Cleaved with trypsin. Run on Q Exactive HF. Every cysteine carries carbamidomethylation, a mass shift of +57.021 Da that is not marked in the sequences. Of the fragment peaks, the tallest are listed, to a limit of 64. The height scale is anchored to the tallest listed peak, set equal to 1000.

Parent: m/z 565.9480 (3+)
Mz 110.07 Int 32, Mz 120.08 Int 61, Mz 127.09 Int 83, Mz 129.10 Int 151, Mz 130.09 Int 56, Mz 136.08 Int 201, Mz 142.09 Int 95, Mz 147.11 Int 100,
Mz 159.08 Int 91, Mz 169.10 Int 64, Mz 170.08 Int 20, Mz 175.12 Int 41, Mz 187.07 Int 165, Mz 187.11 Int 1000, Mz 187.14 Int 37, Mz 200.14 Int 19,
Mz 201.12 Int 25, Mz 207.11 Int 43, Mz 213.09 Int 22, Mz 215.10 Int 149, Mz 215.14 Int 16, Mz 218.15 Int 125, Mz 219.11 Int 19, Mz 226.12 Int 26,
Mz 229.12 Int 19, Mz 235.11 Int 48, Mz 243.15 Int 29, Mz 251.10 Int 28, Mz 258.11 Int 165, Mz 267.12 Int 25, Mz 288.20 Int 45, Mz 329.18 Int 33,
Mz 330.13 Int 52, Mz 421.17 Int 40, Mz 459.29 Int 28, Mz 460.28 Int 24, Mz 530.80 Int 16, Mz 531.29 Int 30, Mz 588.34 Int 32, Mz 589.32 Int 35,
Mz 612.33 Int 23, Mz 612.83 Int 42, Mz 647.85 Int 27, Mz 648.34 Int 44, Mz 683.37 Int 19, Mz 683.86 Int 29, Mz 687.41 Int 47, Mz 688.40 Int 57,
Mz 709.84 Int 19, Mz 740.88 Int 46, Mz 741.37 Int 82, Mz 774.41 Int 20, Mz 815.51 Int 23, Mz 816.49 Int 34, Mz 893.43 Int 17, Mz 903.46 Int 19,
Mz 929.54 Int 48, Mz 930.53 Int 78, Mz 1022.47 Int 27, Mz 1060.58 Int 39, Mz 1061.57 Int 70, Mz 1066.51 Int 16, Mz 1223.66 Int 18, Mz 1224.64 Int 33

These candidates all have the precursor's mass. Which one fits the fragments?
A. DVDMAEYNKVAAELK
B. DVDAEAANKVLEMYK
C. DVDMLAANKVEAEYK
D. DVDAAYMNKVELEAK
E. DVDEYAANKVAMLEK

D
Matched b and y ions per candidate: 6 for A, 6 for B, 5 for C, 16 for D and 5 for E.

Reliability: secure, 99%
Assigned peaks:
129.10: y1-18
130.09: y1-17
136.08: Y immonium
147.11: y1
159.08: int DA-28
187.07: int DA
187.11: a2
200.14: y2-18
201.12: y2-17
207.11: int AY-28
215.10: b2
218.15: y2
229.12: int VE
235.11: int AY
243.15: int NK
258.11: int DAA
329.18: y3-18
330.13: b3
421.17: int DAAY
460.28: y4
531.29: y9^2
589.32: y5
612.83: y10^2
648.34: y11^2
683.86: y12^2
688.40: y6
741.37: y13^2
816.49: y7
930.53: y8
1061.57: y9
1224.64: y10